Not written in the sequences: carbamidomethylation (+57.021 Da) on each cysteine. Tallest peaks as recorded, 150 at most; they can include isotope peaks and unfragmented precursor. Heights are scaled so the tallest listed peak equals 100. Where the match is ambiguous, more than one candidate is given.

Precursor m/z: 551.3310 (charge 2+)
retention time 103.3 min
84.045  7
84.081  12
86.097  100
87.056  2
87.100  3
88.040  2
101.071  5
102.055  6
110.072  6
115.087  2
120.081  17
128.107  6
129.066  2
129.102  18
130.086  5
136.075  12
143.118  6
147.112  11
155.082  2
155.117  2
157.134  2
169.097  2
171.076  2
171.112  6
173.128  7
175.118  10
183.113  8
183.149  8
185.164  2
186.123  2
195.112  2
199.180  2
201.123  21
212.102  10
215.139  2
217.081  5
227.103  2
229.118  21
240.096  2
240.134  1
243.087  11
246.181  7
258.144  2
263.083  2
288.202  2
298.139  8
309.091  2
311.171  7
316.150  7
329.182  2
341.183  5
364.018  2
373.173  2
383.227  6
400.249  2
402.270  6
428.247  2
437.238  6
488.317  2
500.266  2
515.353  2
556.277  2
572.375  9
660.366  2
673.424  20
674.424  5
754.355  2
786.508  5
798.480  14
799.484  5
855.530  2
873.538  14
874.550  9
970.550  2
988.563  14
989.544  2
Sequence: IDSLTGLGVVK (99%)
Molecular formula: C49H88N12O16; Calculated monoisotopic mass: 1100.6441 Da; Precursor mass error: +3.0 ppm; Backbone bonds with an ion: 9 of 10; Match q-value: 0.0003; Measured neutral mass: 1100.647 Da
Ion assignments: L/I immonium (86.097); b2 (229.118); a2 (201.123); y7 (673.424); y1-H2O (129.102); y9 (873.538); y10 (988.563); K-NH3 immonium (84.081); y1 (147.112); y6 (572.375); b3-H2O (298.139); b3 (316.150); y2 (246.181); int GL-CO (143.118); int GL (171.112); y4 (402.270); y1-NH3 (130.086); y7 isotope (674.424); y8 (786.508); L/I immonium isotope (87.100); int LT (215.139); D immonium (88.040); y10-H2O (970.550); y9-H2O (855.530); y5 (515.353); int TGLG (329.182)

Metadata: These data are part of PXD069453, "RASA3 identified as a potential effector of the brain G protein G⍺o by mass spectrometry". The sample was obtained from Mus musculus. Experimental condition: material: whole brain lysate immunoprecipitate; treatment: control IgG IP; extract: gel plug in-gel tryptic digest. Peptides were generated by digestion with trypsin. Mass spectrometer used: Q Exactive Plus.